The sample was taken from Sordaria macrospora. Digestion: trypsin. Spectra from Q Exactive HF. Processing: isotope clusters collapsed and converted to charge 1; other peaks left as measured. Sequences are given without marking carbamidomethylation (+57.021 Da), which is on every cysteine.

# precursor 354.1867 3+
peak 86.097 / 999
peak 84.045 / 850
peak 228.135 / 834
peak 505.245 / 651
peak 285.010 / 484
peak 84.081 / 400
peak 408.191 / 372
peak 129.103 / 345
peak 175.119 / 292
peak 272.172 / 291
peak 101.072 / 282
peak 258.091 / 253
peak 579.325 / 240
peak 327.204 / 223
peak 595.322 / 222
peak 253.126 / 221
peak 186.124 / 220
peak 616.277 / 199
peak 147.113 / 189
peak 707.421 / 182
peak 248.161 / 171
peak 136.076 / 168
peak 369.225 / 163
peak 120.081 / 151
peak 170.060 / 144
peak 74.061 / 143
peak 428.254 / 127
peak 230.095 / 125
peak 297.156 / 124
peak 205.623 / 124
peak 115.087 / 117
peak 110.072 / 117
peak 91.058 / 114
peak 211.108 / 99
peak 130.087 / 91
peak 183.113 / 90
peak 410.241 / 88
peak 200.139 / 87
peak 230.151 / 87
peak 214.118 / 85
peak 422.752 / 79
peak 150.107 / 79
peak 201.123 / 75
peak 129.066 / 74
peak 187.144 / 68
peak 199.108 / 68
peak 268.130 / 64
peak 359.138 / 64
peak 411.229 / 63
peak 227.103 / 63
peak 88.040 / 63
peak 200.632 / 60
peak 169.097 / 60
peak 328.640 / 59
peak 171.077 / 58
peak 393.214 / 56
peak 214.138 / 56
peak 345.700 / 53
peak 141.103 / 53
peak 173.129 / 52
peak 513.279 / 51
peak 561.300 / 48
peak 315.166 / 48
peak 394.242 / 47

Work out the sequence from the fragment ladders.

In neutral form, the 3+ precursor at m/z 354.1867 has a mass of 1059.538 Da.

We read the y series from the C-terminus, starting from water plus a proton (19.018):
y1 147.113: +128.095 = K
y2 248.161: +101.048 = T
y3 408.191: +160.030 = C(+57.02)
y4 505.245: +97.054 = P
Going from the last y ion to the whole peptide (MH+): 555.30 = an unassigned stretch

The b series is read from the N-terminus and starts from a proton (1.007):
b2 228.135: +227.128 = a gap that fits A + R, or L/I + N, or Q + V (order open)
b3 327.204: +99.069 = V
b4 428.254: +101.050 = T

Across the two ladders, b 428.254 to the complement of y 505.245: 128.05 = Q

Combined: <gap 227.128>VTQPCTK. These steps give only the mass of each gap.

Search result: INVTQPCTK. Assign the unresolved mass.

IN accounts for the 227.128 gap (calc. 227.127).
Whole peptide: calculated 1059.538 Da, measured 1059.538.

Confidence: near certain
Peaks accounted for:
ion	m/z
immonium L/I	86.097
immonium Q-NH3	84.045
b2	228.135
y4	505.245
immonium K-NH3	84.081
y3	408.191
y1-H2O	129.103
immonium Q	101.072
b3	327.204
y4^2+	253.126
y5-NH3	616.277
y1	147.113
y2	248.161
y1^2+	74.061
b4	428.254
internal-NVT-H2O	297.156
b2-NH3	211.108
y1-NH3	130.087
b4-H2O	410.241
a2	200.139
y2-H2O	230.151
internal-PCT	359.138
b4-NH3	411.229
internal-NVT	315.166